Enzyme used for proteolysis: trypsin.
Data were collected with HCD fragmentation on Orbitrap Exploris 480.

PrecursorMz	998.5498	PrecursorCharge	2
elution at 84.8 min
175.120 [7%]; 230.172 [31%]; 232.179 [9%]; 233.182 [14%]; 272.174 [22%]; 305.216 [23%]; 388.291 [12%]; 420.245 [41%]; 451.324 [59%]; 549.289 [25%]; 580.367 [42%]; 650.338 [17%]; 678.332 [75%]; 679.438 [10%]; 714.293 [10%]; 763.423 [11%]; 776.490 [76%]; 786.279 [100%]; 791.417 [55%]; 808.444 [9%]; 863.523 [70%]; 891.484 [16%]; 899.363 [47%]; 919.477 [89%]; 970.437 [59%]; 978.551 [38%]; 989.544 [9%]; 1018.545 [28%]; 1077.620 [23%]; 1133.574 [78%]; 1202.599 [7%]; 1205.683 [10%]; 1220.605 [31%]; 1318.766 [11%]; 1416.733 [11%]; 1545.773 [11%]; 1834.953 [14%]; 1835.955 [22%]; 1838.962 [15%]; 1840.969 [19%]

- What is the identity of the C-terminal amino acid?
  K (lysine).

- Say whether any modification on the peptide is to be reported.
  Yes; a TMTpro tag on the N-terminus and a TMTpro tag on K12.

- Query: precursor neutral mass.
  (m/z − 1.00728) × 2 = 1995.085 Da.

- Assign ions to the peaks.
  451.324 = y1 +K[+304.2071], 580.367 = y2 +E, 679.438 = y3 +V, 776.490 = y4 +P, 863.523 = y5 +S, 978.551 = y6 +D, 1077.620 = y7 +V, 1205.683 = y8 +Q, 1318.766 = y9 +L, 420.245 = b1 +[+304.2071]-D, 549.289 = b2 +E, 678.332 = b3 +E, 791.417 = b4 +L, 919.477 = b5 +Q, 1018.545 = b6 +V, 1133.574 = b7 +D, 1220.605 = b8 +S, 1416.733 = b10 +PV, 1545.773 = b11 +E, 1202.599 = b8-H2O, 650.338 = a3, 763.423 = a4, 891.484 = a5, 989.544 = p-H2O++, 305.216 = whole tag

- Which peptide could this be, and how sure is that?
  [+304.2071]-DEELQVDSPVEK[+304.2071]
Conf.: confident, 99%
Close rivals: none

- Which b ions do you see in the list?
  b1, b2, b3, b4, b5, b6, b7, b8, b10 and b11.

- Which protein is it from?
  Arf-GAP with Rho-GAP domain, ANK repeat and PH domain-containing protein 2 (Arap2, Q8BZ05), residues 772 to 783.